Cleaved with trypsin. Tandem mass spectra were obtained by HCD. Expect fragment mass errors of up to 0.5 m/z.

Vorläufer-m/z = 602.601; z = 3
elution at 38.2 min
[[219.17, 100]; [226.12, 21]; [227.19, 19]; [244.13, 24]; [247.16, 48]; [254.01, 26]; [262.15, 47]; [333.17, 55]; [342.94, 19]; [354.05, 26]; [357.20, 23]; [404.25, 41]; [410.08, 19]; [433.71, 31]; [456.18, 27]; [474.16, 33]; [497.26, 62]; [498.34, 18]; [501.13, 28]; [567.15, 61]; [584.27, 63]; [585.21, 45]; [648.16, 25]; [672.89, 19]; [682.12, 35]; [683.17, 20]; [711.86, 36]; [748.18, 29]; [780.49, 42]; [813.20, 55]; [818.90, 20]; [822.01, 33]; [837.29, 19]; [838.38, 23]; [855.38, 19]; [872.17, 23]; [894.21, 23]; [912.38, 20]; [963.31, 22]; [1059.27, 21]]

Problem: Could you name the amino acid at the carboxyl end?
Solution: Lysine [K].

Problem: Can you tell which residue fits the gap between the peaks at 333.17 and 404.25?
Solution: The gap equals 71.08 and corresponds to alanine (A), which has a residue mass of 71.04.

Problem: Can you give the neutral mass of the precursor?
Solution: 1804.781 Da, found by subtracting 1.00728 from the m/z and multiplying the difference by 3.

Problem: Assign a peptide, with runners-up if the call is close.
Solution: VFTDHM[Oxidation]FVMDYAADK, 99%

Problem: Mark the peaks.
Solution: 219.17 a2+, 497.26 b8++, 567.15 y5+, 813.20 y7+, 333.17 y3+, 247.16 b2+, 262.15 y2+, 780.49 y13++, 404.25 y4+, 682.12 y6+, 244.13 y2-H2O+, 912.38 y8+, 683.17 y6+ iso1